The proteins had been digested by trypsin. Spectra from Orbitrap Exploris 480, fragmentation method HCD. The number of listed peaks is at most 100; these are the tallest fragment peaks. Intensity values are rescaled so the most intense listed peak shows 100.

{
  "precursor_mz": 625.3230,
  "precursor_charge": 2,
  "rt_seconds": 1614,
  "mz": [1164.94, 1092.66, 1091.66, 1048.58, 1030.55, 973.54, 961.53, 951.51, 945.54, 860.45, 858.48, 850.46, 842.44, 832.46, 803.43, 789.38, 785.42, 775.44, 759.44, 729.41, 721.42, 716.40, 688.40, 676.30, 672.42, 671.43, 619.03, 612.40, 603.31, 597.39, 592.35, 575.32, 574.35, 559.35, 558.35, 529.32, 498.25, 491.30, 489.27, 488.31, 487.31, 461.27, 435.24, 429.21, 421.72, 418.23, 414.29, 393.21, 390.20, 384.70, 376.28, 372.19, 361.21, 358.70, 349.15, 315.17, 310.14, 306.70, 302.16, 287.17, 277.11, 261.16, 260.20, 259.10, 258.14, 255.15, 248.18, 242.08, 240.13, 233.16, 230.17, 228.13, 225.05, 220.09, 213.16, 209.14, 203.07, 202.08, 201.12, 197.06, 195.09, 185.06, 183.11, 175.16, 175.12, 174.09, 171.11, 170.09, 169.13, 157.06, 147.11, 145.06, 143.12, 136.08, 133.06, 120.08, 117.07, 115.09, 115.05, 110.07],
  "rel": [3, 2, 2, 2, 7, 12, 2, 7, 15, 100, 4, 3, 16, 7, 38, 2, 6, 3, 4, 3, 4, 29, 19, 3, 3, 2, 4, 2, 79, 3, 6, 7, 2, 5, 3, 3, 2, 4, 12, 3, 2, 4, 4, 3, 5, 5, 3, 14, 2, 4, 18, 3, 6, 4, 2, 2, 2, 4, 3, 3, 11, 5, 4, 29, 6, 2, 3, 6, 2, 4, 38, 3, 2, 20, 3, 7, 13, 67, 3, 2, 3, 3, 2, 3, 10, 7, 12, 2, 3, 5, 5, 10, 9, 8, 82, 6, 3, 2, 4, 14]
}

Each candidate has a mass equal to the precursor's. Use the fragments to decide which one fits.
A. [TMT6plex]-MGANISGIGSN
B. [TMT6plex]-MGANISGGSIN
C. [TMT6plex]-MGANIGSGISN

A ([TMT6plex]-MGANISGIGSN).

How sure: secure, 99%
Peak labels: y1-H2O (115.05) | int SG-CO (117.07) | y1 (133.06) | int GI-CO (143.12) | int SG (145.06) | int GI (171.11) | int IS-H2O (183.11) | int IS (201.12) | y2-NH3 (203.07) | y2 (220.09) | int NI (228.13) | cleaved tag (230.17) | int ISG-H2O (240.13) | int ISG (258.14) | y3-H2O (259.10) | y3 (277.11) | int NIS (315.17) | b1 (361.21) | y4-H2O (372.19) | y4 (390.20) | b2 (418.23) | y5-H2O (429.21) | a3 (461.27) | b3 (489.27) | a4 (575.32) | b4 (603.31) | a5 (688.40) | b5 (716.40) | a6 (775.44) | b6-H2O (785.42) | b6 (803.43) | a7 (832.46) | b7-H2O (842.44) | b7 (860.45) | a8 (945.54) | b8 (973.54) | b9 (1030.55)